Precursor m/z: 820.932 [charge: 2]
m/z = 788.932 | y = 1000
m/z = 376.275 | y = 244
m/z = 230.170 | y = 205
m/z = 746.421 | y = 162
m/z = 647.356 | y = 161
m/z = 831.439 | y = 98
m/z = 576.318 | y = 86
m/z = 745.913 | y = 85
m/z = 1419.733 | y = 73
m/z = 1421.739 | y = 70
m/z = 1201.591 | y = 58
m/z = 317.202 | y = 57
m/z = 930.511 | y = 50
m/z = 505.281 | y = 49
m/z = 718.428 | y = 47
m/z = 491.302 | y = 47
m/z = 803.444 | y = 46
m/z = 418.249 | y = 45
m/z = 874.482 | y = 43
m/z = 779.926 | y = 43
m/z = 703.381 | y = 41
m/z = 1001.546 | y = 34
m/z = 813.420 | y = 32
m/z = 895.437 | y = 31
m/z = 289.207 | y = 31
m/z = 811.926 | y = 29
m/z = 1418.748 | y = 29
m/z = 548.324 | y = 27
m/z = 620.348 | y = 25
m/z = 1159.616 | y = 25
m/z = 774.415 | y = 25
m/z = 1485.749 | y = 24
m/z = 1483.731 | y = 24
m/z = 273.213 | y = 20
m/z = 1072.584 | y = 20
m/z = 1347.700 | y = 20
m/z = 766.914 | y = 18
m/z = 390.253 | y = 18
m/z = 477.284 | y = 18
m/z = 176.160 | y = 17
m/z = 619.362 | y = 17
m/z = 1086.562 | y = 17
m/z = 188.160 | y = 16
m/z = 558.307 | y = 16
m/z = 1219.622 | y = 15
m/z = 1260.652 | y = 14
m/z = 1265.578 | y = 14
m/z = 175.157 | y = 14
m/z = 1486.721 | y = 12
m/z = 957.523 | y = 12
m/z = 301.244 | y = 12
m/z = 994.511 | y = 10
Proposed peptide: (tmt)-STSAAVGAM(ox)EDK(tmt) 99%
Chemical formula: C62[13C]8H119N15[15N]2O25S; Explained intensity: 84%; Bonds covered: 11 of 11; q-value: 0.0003; Species: Gallus gallus; Neutral mass: 1639.849 Da; Residues whose order the peaks leave open: none
Peak annotations:
230.170,tag ion
289.207,a1
317.202,b1
376.275,y1
390.253,a2
418.249,b2
477.284,a3
491.302,y2
505.281,b3
548.324,a4
558.307,b4-18
576.318,b4
619.362,a5
620.348,y3
647.356,b5
703.381,y4-64
718.428,a6
746.421,b6
774.415,y5-64
788.932,prec-64^2+
803.444,b7
811.926,prec-18^2+
831.439,y6-64
874.482,b8
895.437,y6
930.511,y7-64
957.523,b9-64
994.511,y7
1001.546,y8-64
1072.584,y9-64
1086.562,b10-64
1159.616,y10-64
1201.591,b11-64
1265.578,b11

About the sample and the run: organism=Gallus gallus. Digested with trypsin. Run on Q Exactive Plus, fragmented with HCD.